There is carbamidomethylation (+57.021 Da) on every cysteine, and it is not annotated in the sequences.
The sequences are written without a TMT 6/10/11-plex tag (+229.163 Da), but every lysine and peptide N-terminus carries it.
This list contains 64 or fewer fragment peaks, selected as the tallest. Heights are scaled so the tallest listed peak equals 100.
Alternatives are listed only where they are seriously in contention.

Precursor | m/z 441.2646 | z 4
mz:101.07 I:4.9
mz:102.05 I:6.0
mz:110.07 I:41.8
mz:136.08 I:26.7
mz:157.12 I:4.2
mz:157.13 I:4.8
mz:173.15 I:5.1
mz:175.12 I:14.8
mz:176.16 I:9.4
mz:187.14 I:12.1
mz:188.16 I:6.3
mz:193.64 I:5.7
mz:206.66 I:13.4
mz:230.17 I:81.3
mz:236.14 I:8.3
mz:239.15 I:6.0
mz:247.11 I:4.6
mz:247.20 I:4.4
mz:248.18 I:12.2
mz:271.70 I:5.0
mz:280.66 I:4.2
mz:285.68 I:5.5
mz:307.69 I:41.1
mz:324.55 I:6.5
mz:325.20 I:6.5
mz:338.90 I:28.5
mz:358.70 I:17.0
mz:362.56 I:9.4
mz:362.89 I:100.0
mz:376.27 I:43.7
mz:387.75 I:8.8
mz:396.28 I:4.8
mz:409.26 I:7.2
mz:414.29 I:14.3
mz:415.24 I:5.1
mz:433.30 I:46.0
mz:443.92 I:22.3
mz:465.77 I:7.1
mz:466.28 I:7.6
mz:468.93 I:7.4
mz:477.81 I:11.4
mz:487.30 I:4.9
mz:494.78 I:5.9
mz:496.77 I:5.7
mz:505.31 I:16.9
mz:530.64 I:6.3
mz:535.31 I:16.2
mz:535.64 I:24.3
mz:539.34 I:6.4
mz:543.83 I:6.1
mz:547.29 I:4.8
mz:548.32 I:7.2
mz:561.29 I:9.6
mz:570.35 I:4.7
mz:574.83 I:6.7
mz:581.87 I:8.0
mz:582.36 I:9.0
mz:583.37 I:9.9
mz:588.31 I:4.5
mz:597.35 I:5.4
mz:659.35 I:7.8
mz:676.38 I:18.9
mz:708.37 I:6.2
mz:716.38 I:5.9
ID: RIDKDQDGK (secure)
Formula: C67[13C]12H135N18[15N]3O23
Calculated mass: 1761.0353 Da
Intensity explained: 48%
Observed mass: 1761.029 Da
Ions assigned:
* 101.07 = imm Q
* 193.64 = b1^2
* 230.17 = cleaved tag
* 307.69 = b3^2
* 324.55 = b4^3
* 362.89 = b5^3
* 376.27 = y1
* 433.30 = y2
* 443.92 = b7^3
* 477.81 = b4-NH3^2
* 543.83 = b5^2
* 548.32 = y3
* 574.83 = y6^2
* 588.31 = DKD internal
* 597.35 = b3-NH3
* 659.35 = y4-NH3
* 676.38 = y4

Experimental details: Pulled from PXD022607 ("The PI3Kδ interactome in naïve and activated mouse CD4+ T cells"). Sample organism: Mus musculus. Sample conditions: material: CD4+ T cell blasts; extract: streptavidin affinity purification; mixed: p110δ-AviTag vs control pull-down, unstimulated vs TCR-stimulated. The peptides result from digestion with trypsin. Mass spectrometer: Q Exactive Plus. Fragmentation method: HCD.